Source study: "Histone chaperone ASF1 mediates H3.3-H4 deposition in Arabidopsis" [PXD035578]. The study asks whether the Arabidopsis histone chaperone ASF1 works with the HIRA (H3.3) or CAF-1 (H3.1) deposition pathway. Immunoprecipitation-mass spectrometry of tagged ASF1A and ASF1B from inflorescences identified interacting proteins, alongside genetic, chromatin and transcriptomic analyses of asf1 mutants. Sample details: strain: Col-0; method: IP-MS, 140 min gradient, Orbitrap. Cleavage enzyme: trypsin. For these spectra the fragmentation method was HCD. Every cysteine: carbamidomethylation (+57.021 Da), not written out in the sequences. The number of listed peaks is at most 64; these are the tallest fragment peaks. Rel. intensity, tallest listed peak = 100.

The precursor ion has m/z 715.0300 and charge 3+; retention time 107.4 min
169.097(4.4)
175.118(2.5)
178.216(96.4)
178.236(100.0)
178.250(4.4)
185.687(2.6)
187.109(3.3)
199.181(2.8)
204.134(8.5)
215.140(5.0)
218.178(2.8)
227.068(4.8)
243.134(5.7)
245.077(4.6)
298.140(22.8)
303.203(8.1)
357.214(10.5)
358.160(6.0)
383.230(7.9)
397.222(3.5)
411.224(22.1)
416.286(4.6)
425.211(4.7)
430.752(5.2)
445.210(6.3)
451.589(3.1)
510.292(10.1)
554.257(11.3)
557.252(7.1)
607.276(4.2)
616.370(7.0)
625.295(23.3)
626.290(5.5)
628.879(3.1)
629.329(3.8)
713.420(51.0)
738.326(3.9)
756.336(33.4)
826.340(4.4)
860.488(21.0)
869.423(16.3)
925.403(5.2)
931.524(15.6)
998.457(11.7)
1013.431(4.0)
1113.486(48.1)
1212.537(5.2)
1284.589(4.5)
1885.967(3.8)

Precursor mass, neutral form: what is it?
2142.068 Da, the result of (m/z minus 1.00728) times 3.

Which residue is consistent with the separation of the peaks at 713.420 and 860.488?
Measured gap 147.068 versus residue mass 147.068: a match to phenylalanine (F).

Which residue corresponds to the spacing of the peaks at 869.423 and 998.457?
Gap: 129.034 | Match: glutamate (E) | Residue mass: 129.043

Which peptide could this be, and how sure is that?
TSVHEAMLEDVAFPAEIVGK - secure

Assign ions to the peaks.
169.097 int PA, 187.109 y2-NH3, 204.134 y2, 215.140 int LE-CO, 227.068 int ED-H2O, 243.134 int LE, 245.077 int ED, 298.140 int PAE, 303.203 y3, 357.214 y7^2+, 358.160 int LED, 397.222 a4, 411.224 int PAEI, 416.286 y4, 425.211 b4, 430.752 y8^2+, 445.210 int EAML, 510.292 int PAEIV, 554.257 b5, 557.252 b10^2+, 607.276 b6-H2O, 616.370 y6, 625.295 b6, 629.329 y12-NH3^2+, 713.420 y7, 738.326 b7-H2O, 756.336 b7, 860.488 y8, 869.423 b8, 931.524 y9, 998.457 b9, 1113.486 b10

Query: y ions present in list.
y2, y3, y4, y6, y7, y8 and y9.

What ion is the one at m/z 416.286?
The peak at m/z 416.286 belongs to y4, i.e. the last 4 residues (IVGK), charge 1+.

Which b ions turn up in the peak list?
b4, b5, b6, b7, b8, b9 and b10.